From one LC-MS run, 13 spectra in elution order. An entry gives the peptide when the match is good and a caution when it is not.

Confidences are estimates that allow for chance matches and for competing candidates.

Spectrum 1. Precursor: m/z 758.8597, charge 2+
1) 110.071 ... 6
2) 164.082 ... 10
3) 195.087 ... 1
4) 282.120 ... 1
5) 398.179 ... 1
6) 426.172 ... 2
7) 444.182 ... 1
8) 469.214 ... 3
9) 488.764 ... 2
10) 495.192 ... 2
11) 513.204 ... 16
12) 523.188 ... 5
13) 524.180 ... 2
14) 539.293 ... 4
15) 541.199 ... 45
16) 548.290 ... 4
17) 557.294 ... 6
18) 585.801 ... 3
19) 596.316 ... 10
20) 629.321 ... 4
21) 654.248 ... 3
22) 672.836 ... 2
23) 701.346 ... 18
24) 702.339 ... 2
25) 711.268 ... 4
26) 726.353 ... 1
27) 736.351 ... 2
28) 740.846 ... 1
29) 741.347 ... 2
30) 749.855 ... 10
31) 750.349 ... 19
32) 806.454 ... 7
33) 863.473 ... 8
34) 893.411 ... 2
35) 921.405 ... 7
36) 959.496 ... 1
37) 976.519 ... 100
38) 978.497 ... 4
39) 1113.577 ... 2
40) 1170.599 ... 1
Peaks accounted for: y5+ (539.293) | y6+ (596.316) | y8+ (806.454) | y9+ (863.473) | y10+ (976.519) | y10++ (488.764) | y11+ (1113.577) | y11++ (557.294) | y12+ (1170.599) | y12++ (585.801) | y13++ (629.321) | y14++ (672.836) | y15++ (701.346) | b6+ (541.199) | b7+ (654.248) | b8+ (711.268) | b10+ (921.405) | y10-NH3+ (959.496) | b6-H2O+ (523.188) | a6+ (513.204) | a10+ (893.411) | precursor-H2O++ (749.855) | precursor-NH3++ (750.349) | GH internal (195.087) | SGH internal (282.120) | imm(H) (110.071)
Best candidate: DGSSGHP[Oxidation]GPIGPP[Oxidation]GPR, fair, 65%

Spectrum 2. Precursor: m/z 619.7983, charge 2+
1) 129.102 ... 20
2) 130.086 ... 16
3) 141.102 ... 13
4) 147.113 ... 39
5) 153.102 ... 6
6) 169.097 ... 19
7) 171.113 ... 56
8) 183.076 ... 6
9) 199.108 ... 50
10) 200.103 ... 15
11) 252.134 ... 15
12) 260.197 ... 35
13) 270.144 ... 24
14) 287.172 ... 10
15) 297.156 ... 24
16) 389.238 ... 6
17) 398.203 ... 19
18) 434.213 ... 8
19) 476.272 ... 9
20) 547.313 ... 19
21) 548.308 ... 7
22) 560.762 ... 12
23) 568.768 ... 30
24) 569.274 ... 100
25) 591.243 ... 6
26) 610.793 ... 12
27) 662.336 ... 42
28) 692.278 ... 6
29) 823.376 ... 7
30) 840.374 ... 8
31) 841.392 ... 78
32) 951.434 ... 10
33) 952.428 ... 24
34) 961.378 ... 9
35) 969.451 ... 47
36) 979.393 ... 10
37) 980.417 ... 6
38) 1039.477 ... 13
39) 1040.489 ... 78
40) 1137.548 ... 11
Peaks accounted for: no assignments
Best candidate: not identified

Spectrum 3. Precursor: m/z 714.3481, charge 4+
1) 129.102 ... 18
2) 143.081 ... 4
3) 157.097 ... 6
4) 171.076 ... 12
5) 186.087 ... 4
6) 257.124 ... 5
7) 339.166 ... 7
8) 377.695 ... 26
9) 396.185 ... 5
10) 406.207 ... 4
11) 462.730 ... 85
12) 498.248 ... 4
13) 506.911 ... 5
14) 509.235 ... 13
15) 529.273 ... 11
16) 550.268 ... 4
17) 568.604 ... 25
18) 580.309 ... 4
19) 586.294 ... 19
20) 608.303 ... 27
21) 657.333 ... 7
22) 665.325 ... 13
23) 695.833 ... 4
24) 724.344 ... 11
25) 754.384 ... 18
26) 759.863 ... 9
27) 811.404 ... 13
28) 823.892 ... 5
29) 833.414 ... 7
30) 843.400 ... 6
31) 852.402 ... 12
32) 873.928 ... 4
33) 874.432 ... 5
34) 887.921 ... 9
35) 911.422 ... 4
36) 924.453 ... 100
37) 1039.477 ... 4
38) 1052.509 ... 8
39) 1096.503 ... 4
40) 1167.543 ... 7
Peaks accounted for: y5+ (529.273) | y6+ (586.294) | y7+ (657.333) | y8+ (754.384) | y8++ (377.695) | y9+ (811.404) | y9++ (406.207) | y10+ (924.453) | y10++ (462.730) | y11++ (498.248) | y12+ (1052.509) | b2+ (157.097) | b8+ (665.325) | a2+ (129.102) | P[Oxidation]G-CO internal (143.081) | P[Oxidation]G internal (171.076) | QG internal (186.087) | GAQ internal (257.124) | PP[Oxidation]GA internal (339.166) | P[Oxidation]GPAG internal (396.185) | P[Oxidation]GPP[Oxidation]GA internal (509.235)
Best candidate: GVP[Oxidation]GPP[Oxidation]GAVGPAGKDGEAGAQGAP[Oxidation]GPAGPAGER, speculative, 35%

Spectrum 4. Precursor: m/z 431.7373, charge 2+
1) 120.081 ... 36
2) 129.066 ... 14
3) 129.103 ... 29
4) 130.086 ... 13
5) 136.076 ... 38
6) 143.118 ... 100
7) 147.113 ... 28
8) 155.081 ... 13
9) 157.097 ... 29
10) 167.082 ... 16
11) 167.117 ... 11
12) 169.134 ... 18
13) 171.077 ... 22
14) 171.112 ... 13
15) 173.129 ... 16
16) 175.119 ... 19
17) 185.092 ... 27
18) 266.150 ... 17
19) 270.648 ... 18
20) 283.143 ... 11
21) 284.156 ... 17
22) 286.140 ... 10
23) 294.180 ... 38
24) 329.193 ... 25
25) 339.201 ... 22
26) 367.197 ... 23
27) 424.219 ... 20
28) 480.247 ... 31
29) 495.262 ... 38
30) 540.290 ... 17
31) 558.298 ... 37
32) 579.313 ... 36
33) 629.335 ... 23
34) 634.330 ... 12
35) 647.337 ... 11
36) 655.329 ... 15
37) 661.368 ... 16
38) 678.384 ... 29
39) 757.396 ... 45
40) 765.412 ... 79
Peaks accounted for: y1+ (147.113) | y2+ (294.180) | y4+ (480.247) | y5+ (579.313) | y6+ (678.384) | y7+ (765.412) | b2+ (185.092) | b3+ (284.156) | y1-H2O+ (129.103) | y1-NH3+ (130.086) | b2-H2O+ (167.082) | b3-H2O+ (266.150) | a2+ (157.097) | VGE internal (286.140) | imm(F) (120.081)
Best candidate: PSVVGEFK, firm, 99%
Theoretical neutral mass: 861.4596 Da; Explained intensity: 42%; Cleavage: one end was not made by the enzyme; Order not fixed by the main ion series: G5-E6

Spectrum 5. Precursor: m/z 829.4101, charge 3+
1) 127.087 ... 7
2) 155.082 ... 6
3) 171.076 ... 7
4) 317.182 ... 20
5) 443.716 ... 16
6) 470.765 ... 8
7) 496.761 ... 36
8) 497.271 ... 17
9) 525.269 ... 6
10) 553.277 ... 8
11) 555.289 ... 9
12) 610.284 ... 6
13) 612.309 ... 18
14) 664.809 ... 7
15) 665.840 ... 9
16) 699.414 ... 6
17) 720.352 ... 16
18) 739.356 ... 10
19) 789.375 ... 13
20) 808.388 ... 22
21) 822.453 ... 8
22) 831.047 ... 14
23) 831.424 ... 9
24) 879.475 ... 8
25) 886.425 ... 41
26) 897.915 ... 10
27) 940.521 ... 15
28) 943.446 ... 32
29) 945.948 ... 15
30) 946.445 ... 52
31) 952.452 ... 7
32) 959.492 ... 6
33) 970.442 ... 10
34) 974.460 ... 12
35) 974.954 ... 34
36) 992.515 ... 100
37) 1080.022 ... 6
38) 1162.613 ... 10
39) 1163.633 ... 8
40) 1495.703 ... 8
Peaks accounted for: y5+ (555.289) | y6+ (612.309) | y8+ (822.453) | y9+ (879.475) | y10+ (992.515) | y10++ (496.761) | y12+ (1162.613) | b2+ (155.082) | b17-NH3++ (739.356) | a2+ (127.087)
Best candidate: GPP[Oxidation]GSAGSP[Oxidation]GKDGLNGLP[Oxidation]GPIGP[Oxidation]P[Oxidation]GPR, speculative, 15% or GPP[Oxidation]GSAGSP[Oxidation]GKDGLNGLP[Oxidation]GPIGPP[Oxidation]GP[Oxidation]R, speculative, 15%
Localization is not certain.

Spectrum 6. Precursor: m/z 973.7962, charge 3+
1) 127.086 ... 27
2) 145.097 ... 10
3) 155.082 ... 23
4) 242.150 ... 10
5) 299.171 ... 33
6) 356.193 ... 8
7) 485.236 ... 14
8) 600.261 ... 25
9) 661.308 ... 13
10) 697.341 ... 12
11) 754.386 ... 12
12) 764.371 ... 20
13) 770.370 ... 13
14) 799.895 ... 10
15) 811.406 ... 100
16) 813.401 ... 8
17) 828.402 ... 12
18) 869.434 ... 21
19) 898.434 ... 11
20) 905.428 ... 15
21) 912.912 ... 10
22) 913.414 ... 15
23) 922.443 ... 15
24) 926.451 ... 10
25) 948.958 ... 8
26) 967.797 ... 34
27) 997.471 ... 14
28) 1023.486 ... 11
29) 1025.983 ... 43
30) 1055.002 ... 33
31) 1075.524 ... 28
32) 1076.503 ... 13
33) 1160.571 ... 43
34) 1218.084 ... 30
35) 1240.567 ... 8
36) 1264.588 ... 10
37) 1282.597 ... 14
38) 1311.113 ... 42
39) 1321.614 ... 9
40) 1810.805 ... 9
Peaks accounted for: no assignments
Best candidate: unidentified

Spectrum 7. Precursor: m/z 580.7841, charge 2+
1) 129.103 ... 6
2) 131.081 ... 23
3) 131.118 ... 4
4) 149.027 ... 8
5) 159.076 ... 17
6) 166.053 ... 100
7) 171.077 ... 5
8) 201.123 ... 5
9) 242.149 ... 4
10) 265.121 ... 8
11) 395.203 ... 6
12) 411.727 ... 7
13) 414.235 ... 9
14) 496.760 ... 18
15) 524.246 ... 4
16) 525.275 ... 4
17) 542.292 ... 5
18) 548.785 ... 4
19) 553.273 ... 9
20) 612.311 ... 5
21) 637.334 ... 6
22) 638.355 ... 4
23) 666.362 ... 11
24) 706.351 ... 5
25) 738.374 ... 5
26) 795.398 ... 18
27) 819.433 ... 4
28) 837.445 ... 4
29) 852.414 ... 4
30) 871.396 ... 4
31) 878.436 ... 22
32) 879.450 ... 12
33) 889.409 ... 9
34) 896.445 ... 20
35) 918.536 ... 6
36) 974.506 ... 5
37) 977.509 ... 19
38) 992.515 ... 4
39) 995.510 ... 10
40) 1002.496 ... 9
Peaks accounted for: y1+ (166.053) | y2+ (265.121) | y8+ (889.409) | y9+ (1002.496) | b2+ (159.076) | b6+ (553.273) | b7+ (666.362) | b8+ (795.398) | b9+ (896.445) | b10+ (995.510) | y2-CH4SO+ (201.123) | y7-CH4SO+ (738.374) | y8-H2O+ (871.396) | b9-H2O+ (878.436) | b10-H2O+ (977.509) | a2+ (131.081) | a6+ (525.275) | precursor-CH4SO++ (548.785) | LSGH internal (395.203)
Best candidate: SALSGHLETVM[Oxidation], firm, 99%
Theoretical neutral mass: 1159.5543 Da; Explained intensity: 70%; Cleavage: one end was not made by the enzyme; Order not fixed by the main ion series: S1-A2, S4-H6

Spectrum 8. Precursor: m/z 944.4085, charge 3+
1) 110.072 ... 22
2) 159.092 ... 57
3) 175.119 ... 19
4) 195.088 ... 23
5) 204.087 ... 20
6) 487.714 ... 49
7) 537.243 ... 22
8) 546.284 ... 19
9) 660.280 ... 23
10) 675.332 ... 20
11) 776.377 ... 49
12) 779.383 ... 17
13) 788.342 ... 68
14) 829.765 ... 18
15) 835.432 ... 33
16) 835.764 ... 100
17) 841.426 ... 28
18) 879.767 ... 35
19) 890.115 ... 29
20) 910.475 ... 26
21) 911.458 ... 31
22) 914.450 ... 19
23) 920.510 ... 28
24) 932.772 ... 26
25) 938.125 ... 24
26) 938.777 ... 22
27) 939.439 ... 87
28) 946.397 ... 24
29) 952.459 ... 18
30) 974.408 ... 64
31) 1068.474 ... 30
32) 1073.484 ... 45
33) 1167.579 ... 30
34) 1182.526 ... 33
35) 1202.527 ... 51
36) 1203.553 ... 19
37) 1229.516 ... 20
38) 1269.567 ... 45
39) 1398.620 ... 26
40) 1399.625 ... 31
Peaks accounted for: y5+ (546.284) | y6+ (675.332) | y7+ (776.377) | y8+ (939.439) | y9+ (1068.474) | y10+ (1182.526) | y11+ (1269.567) | y12+ (1398.620) | b5+ (660.280) | b6+ (788.342) | b7+ (974.408) | b7++ (487.714) | b8+ (1073.484) | b8++ (537.243) | b9+ (1202.527) | b15++ (946.397) | imm(H) (110.072) | imm(W) (159.092) | y12+ iso1 (1399.625)
Best candidate: HVEMYQWVETEESNEYTEDGQVK selected as M+1, firm, 99%
Theoretical neutral mass: 2829.2076 Da; Explained intensity: 57%; Order not fixed by the main ion series: H1-Y5, T10-E11, D19-K23

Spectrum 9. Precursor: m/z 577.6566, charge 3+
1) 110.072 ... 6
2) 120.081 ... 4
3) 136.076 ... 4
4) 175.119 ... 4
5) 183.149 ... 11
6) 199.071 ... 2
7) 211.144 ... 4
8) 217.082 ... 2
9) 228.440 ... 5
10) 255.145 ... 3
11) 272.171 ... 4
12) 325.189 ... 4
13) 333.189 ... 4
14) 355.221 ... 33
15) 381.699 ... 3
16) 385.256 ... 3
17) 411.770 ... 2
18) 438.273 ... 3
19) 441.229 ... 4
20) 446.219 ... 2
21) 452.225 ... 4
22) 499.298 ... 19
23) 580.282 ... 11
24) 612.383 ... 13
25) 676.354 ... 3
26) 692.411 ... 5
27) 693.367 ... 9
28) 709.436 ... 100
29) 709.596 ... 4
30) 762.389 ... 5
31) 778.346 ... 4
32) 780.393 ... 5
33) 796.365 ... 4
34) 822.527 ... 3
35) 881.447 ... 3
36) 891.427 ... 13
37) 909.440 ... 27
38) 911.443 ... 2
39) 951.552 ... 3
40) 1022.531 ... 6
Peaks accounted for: y1+ (175.119) | y2+ (272.171) | y3+ (385.256) | y4+ (499.298) | y5+ (612.383) | y6+ (709.436) | y6++ (355.221) | y7+ (822.527) | y8+ (951.552) | b4+ (452.225) | b5+ (580.282) | b6+ (693.367) | b7+ (780.393) | b8+ (909.440) | b9+ (1022.531) | y2-NH3+ (255.145) | y6-NH3+ (692.411) | b7-H2O+ (762.389) | b7-H2O++ (381.699) | b8-H2O+ (891.427) | b8-H2O++ (446.219) | a8+ (881.447) | IP-CO internal (183.149) | SE-H2O internal (199.071) | IP internal (211.144) | SE internal (217.082) | PLN internal (325.189) | IPLN internal (438.273) | imm(H) (110.072)
Best candidate: LSHNQLSEIPLNLPR, firm, 99%
Theoretical neutral mass: 1729.9475 Da; Explained intensity: 88%; Cleavage: one end was not made by the enzyme; Order not fixed by the main ion series: L1-N4

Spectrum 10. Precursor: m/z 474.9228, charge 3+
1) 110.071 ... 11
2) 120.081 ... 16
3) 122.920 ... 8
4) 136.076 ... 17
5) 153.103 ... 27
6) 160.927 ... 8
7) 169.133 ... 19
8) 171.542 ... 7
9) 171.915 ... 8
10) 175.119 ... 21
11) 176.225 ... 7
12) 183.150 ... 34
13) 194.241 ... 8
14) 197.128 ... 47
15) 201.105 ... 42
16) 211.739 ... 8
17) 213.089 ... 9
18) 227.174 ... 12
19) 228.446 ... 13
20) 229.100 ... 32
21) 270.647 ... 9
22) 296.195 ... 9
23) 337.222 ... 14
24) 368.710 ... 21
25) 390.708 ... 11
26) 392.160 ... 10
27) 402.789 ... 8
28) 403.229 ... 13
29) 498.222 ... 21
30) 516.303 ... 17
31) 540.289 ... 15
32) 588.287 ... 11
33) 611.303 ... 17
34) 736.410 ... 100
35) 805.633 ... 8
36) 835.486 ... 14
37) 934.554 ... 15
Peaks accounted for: y1+ (175.119) | y3+ (403.229) | y4+ (540.289) | y4++ (270.647) | y6+ (736.410) | y6++ (368.710) | y7+ (835.486) | y8+ (934.554) | y9++ (516.303) | b2+ (229.100) | b3+ (392.160) | b5+ (588.287) | a2+ (201.105) | PV-CO internal (169.133) | PV internal (197.128) | PVV internal (296.195) | imm(H) (110.071) | imm(Y) (136.076)
Best candidate: PMYPVVPVHLDR, firm, 99%
Theoretical neutral mass: 1421.7489 Da; Explained intensity: 64%; Cleavage: one end was not made by the enzyme; Order not fixed by the main ion series: P1-M2, P7-V8, L10-D11

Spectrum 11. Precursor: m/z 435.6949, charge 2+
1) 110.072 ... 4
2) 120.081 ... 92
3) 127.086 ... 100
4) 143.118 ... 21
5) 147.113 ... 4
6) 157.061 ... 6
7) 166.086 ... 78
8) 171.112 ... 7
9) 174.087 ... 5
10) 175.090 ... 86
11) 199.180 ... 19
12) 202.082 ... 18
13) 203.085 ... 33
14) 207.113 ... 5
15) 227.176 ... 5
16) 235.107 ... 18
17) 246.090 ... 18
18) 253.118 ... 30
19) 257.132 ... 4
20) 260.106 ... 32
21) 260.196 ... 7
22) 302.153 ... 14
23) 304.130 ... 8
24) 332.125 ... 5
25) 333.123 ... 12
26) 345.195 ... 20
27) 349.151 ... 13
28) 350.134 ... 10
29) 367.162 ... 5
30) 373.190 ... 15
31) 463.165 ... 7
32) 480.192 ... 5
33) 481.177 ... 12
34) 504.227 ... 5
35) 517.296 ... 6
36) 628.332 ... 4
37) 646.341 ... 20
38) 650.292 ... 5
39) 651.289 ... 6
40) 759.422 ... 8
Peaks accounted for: y1+ (166.086) | y2+ (253.118) | y3+ (367.162) | b2+ (203.085) | b3+ (260.106) | b4+ (373.190) | b5+ (504.227) | y2-H2O+ (235.107) | y3-H2O+ (349.151) | y3-NH3+ (350.134) | y4-H2O+ (480.192) | y4-NH3+ (481.177) | y6-H2O+ (650.292) | a2+ (175.090) | a4+ (345.195) | GI-CO internal (143.118) | GI internal (171.112) | NS-CO internal (174.087) | NS internal (202.082) | MN internal (246.090) | MGI internal (302.153) | MNS internal (333.123) | imm(F) (120.081)
Best candidate: AMGIMNSF, firm, 99%
Theoretical neutral mass: 869.3775 Da; Explained intensity: 72%; Cleavage: one end was not made by the enzyme; Order not fixed by the main ion series: A1-M2

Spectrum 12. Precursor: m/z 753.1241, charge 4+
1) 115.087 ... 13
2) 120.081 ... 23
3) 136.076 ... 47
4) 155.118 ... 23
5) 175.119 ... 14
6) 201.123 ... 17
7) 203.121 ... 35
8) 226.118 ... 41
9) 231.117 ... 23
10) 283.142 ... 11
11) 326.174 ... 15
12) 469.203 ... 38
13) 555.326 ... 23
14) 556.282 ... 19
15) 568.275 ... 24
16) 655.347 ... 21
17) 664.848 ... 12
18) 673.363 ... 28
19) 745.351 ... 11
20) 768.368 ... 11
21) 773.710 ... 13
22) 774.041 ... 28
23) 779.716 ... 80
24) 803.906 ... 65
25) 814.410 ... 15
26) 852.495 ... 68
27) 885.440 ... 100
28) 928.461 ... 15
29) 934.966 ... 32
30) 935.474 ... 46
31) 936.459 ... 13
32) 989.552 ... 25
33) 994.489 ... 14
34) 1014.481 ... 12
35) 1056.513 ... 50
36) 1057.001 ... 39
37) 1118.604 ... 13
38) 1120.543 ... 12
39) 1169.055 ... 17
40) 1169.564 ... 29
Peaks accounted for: y1+ (175.119) | y5+ (555.326) | y8+ (852.495) | y9+ (989.552) | y10+ (1118.604) | y14++ (803.906) | y15++ (885.440) | y16++ (934.966) | y19++ (1056.513) | y20++ (1120.543) | y21+++ (779.716) | b2+ (231.117) | b6+ (673.363) | y12-NH3++ (664.848) | b5-H2O+ (556.282) | b6-H2O+ (655.347) | a2+ (203.121) | TV internal (201.123) | PQ internal (226.118) | PQG internal (283.142) | PQGGE internal (469.203) | PQGGEV internal (568.275) | imm(Y) (136.076) | y16++ iso1 (935.474)
Best candidate: VMLETVPQGGEVYTC[Carbamidomethyl]QVEHPSLPSPVR, good, 90%
Theoretical neutral mass: 3008.4736 Da; Explained intensity: 74%; Cleavage: one end was not made by the enzyme; Order not fixed by the main ion series: V1-M2, L3-V6, G9-E11, T14-V17, P20-L22, P23-V26

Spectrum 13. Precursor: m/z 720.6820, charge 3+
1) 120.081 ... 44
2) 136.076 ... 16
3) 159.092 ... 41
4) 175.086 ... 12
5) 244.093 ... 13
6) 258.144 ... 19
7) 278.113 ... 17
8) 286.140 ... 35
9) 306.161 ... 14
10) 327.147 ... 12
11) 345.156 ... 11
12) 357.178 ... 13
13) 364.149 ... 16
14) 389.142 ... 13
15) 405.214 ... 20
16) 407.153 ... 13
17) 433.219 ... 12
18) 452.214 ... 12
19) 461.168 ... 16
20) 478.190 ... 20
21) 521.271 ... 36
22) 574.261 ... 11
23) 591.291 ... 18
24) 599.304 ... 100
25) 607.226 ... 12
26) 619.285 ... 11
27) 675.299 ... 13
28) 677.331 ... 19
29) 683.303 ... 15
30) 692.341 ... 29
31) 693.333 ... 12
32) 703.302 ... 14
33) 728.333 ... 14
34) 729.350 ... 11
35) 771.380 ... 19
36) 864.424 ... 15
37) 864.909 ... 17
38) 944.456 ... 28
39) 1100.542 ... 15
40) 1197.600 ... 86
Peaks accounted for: y5+ (521.271) | y9+ (944.456) | y11+ (1100.542) | y12+ (1197.600) | y12++ (599.304) | y13++ (692.341) | y15++ (771.380) | y16++ (864.424) | b3+ (286.140) | b5+ (619.285) | a3+ (258.144) | a5+ (591.291) | GGY internal (278.113) | WGT-H2O internal (327.147) | WGT internal (345.156) | imm(F) (120.081) | imm(Y) (136.076) | imm(W) (159.092)
Best candidate: N[Deamidated]GIFWGTWPGVSQAHPGGYK, good, 85%
Theoretical neutral mass: 2159.0225 Da; Explained intensity: 64%; Order not fixed by the main ion series: N1-I3, G6-T7, G10-V11, S12-H15, P16-K20

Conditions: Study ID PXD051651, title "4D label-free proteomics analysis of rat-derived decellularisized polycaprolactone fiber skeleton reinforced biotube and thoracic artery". The sample is from Rattus norvegicus. The study profiles the proteins in two decellularized rat-derived scaffolds to judge their capacity to induce vascular regeneration as vascular grafts. It compares a decellularized polycaprolactone fiber skeleton reinforced biotube with decellularized thoracic artery using label-free proteomics. Sample conditions: material: decellularized polycaprolactone fiber reinforced biotube. Enzyme used for proteolysis: trypsin. Setup: Orbitrap Fusion, HCD.